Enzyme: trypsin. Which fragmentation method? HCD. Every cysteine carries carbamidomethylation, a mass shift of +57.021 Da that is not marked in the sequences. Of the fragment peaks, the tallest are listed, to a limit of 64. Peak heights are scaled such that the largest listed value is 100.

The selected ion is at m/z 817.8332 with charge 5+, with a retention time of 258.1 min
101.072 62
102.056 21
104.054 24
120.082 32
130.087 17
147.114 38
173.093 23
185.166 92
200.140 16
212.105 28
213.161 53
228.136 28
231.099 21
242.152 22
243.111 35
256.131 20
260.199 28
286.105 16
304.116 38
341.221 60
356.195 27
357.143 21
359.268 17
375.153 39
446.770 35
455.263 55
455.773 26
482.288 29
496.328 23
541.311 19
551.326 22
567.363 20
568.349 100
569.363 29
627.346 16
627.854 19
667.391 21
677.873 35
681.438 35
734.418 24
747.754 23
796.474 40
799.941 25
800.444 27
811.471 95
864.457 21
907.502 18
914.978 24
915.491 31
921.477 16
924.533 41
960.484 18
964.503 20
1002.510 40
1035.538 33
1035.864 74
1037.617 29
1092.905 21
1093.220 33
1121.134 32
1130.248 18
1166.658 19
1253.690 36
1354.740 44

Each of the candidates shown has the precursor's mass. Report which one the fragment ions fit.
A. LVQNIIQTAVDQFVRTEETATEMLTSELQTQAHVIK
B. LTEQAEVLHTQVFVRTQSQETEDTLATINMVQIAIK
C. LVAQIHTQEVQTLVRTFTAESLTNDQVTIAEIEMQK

A, that is, LVQNIIQTAVDQFVRTEETATEMLTSELQTQAHVIK. Matched b and y ions per candidate: 26 for A, 2 for B and 2 for C.

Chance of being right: 0.99
Peak annotations: 147.114 [y1+] | 260.199 [y2+] | 359.268 [y3+] | 496.328 [y4+] | 567.363 [y5+] | 796.474 [y7+] | 924.533 [y8+] | 1037.617 [y9+] | 1166.658 [y10+] | 1253.690 [y11+] | 627.346 [y11++] | 1354.740 [y12+] | 677.873 [y12++] | 734.418 [y13++] | 799.941 [y14++] | 864.457 [y15++] | 914.978 [y16++] | 921.477 [y24+++] | 1002.510 [y26+++] | 1035.538 [y27+++] | 1092.905 [y29+++] | 213.161 [b2+] | 341.221 [b3+] | 455.263 [b4+] | 568.349 [b5+] | 681.438 [b6+] | 130.087 [y1-NH3+] | 907.502 [y8-NH3+] | 551.326 [b5-NH3+] | 185.166 [a2+] | 173.093 [int TA] | 200.140 [int VQ-CO] | 228.136 [int VQ] | 231.099 [int TE] | 242.152 [int IQ] | 243.111 [int QN] | 356.195 [int QNI] | 101.072 [immonium Q] | 102.056 [immonium E] | 104.054 [immonium M] | 120.082 [immonium F] | 627.854 [y11++ 13C] | 800.444 [y14++ 13C] | 1035.864 [y27+++ 13C]